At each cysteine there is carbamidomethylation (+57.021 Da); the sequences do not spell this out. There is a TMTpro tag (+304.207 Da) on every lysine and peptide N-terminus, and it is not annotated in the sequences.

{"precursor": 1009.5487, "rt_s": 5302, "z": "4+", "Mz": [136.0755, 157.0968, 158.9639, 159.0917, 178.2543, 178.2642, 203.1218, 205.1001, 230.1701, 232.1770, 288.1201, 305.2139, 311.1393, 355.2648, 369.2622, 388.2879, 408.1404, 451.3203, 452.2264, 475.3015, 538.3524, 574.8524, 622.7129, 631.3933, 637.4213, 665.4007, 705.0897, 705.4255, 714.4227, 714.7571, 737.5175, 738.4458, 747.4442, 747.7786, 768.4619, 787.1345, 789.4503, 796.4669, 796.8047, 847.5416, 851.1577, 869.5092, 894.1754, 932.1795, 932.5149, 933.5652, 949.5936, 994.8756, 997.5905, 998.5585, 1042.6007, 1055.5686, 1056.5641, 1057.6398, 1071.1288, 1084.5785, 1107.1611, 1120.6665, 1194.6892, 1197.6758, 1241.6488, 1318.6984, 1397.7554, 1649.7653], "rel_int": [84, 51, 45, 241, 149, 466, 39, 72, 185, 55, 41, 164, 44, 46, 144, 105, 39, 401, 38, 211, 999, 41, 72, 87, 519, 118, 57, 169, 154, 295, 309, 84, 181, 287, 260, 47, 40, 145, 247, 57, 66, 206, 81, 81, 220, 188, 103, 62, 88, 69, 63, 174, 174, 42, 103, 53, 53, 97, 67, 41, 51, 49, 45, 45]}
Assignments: y(1) +K (451.3203); y(2) +S (538.3524); y(3) +V (637.4213); y(4) +M (768.4619); y(5) +T (869.5092); y(6) +E (998.5585); y(7) +G (1055.5686); y(8) +W (1241.6488); b(1) +K (737.5175); b(1) 2+ (369.2622); b(3) +PD (949.5936); b(3) 2+ (475.3015); b(5) 2+ +QA (574.8524); b(6) 2+ +I (631.3933); b(7) 2+ +K (847.5416); b(9) 2+ +GD (933.5652); b(9) 3+ (622.7129); b(10) 2+ +Q (997.5905); b(10) 3+ (665.4007); b(11) 2+ +F (1071.1288); b(11) 3+ (714.4227); b(12) 2+ +V (1120.6665); b(12) 3+ (747.4442); b(13) 3+ +F (796.4669); b(16) 2+ +YED (1397.7554); b(16) 3+ (932.1795); internal-GET (288.1201); internal-FY (311.1393); internal-YED (408.1404); immonium Y (136.0755); immonium W (159.0917); cleaved tag (305.2139); b(11) 3+ 13C (714.7571); b(12) 3+ 13C (747.7786); b(13) 3+ 13C (796.8047); b(16) 3+ 13C (932.5149); y(7) 13C (1056.5641)
Assignment: KPDQAIKGDQFVFYEDWGETMVSK
Certainty: very high
Also possible: none
PTMs: only the fixed ones
Elemental formula: C160[13C]28H288N34[15N]8O52S
Mass error: +1.3 ppm
Protein: Acylamino-acid-releasing enzyme (Apeh, Q8R146)
Protein positions: 196-219

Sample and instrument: Derived from Mus musculus. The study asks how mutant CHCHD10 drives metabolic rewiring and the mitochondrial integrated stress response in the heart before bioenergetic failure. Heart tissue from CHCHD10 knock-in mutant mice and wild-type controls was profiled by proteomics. Recorded for this sample: material: heart. Digestion protease: trypsin. The instrument in this experiment was Orbitrap Fusion Lumos; ions were fragmented by HCD.